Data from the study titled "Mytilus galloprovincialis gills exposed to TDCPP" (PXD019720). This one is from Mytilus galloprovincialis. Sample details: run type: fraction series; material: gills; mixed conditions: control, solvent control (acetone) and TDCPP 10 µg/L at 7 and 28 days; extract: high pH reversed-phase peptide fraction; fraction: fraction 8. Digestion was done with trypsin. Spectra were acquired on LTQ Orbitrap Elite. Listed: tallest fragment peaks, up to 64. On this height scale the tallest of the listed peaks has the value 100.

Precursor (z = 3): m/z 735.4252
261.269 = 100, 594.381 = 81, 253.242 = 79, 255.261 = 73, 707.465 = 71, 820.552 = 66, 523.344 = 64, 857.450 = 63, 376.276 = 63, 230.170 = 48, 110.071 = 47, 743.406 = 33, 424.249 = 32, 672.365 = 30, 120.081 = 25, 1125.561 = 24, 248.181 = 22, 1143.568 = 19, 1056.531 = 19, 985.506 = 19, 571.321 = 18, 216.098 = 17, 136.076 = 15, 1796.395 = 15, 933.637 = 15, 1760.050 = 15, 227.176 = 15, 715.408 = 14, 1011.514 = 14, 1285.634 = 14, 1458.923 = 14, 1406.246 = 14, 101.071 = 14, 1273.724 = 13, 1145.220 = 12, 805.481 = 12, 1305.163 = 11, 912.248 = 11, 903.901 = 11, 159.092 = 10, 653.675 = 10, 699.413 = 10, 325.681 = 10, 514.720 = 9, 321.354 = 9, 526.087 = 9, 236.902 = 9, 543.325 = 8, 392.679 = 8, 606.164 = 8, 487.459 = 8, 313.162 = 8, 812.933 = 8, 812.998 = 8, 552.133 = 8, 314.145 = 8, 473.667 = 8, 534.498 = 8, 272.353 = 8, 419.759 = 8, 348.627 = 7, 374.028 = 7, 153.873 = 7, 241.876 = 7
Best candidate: (tmt)-GHFTANQASQILLAFK(tmt) (confident, 99%)
PTMs: a TMT 6/10/11-plex tag on the N-terminus and a TMT 6/10/11-plex tag on K16
Chemical formula: C96[13C]8H164N24[15N]2O26
Intensity explained: 56%
Bond coverage: 14 of 15
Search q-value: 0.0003
Neutral mass: 2203.254 Da
Order not fixed by the main ion series: G1-H2
Peak assignments: 376.276 y1, 523.344 y2, 594.381 y3, 707.465 y4, 820.552 y5, 933.637 y6, 424.249 b2, 571.321 b3, 672.365 b4, 743.406 b5, 857.450 b6, 985.506 b7, 1056.531 b8, 1143.568 b9, 1125.561 b9-H2O, 543.325 a3, 715.408 a5, 216.098 internal SQ, 227.176 internal IL, 314.145 internal ANQ, 101.071 immonium Q, 110.071 immonium H, 120.081 immonium F, 230.170 intact tag